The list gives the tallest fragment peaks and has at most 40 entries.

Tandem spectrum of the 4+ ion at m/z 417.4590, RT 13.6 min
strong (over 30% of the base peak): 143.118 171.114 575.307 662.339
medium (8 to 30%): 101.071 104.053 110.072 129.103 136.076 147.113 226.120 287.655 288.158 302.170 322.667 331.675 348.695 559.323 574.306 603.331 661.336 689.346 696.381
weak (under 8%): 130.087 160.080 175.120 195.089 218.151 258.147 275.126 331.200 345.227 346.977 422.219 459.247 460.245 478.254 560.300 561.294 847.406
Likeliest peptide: GHAGVQGNVSAETHFR
Match probability: 0.90
Mods: none
Monoisotopic mass: 1665.7972 Da
Matched intensity: 14%
Cleavages seen: 7 of 15
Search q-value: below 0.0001
Observed mass: 1665.807 Da
Peak annotations:
m/z 175.120: y1
m/z 459.247: y3
m/z 560.300: y4
m/z 689.346: y5
m/z 847.406: y7
m/z 195.089: b2
m/z 422.219: b5
m/z 101.071: immonium Q
m/z 110.072: immonium H

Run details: Derived from Saccharomyces cerevisiae. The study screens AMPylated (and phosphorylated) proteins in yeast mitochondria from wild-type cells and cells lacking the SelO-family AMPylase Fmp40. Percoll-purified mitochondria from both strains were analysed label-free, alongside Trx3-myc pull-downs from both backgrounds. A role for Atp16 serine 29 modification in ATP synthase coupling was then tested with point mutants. Sample details: material: mitochondria; genotype: wild type; method: Orbitrap Exploris 480, DDA positive mode. The protease used was trypsin. Which fragmentation method? HCD.